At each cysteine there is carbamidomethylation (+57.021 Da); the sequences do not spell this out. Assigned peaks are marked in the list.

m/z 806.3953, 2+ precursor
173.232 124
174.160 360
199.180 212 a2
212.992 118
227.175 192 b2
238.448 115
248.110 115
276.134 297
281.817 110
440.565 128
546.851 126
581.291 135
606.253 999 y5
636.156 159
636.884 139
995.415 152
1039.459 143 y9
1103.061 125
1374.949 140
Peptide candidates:
1) LIFQASQAFPCDSK (tentative, 60%)
Measured neutral mass: 1610.776 Da

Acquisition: Sample origin: Caenorhabditis elegans. Recorded for this sample: material: whole worm lysate, RNA bait pulldown; time: gravid adult; medium: NGM plates with E. coli HB101. Proteins were proteolysed with trypsin. Which instrument? Q Exactive. Fragment m/z values are singly charged equivalents where a charge could be assigned, and as recorded otherwise.